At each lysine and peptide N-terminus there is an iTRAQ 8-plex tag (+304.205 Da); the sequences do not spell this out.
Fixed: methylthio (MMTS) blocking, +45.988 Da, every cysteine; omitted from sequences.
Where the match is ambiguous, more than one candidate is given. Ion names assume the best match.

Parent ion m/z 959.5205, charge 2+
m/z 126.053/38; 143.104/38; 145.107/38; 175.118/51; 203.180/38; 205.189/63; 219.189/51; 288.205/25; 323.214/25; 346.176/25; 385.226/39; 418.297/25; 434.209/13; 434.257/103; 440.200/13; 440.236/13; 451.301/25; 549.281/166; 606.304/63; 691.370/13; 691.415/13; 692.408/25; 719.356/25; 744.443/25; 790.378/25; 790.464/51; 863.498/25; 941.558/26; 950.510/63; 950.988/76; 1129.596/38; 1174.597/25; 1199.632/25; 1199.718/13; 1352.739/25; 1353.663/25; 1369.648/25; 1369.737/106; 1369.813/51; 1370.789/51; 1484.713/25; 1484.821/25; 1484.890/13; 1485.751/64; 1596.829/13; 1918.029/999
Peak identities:
175.118 y1
288.205 y2
385.226 y3-NH3
434.257 b1
549.281 b2
606.304 b3
744.443 y6
950.510 precursor-H2O²⁺
950.988 precursor-NH3²⁺
1174.597 b8
1199.632 y10
1352.739 y12-NH3
1369.737 y12
1918.029 precursor
Leading candidate: EDGLAQQQTQLNLR
ID confidence: 99%
PTMs: only the fixed ones; Explained intensity: 65%; Bond coverage: 7 of 13; Source protein: Fatty acid synthase (FASN, P49327); Residues: 2207-2220; Species: Homo sapiens; Neutral mass: 1917.026 Da; Order not fixed by the main ion series: A5-Q8, T9-N12

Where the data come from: The sample was sourced from Homo sapiens. Recorded for this sample: strain: Calu-3; material: cells. The protease here was trypsin. Spectrometer: TripleTOF 5600.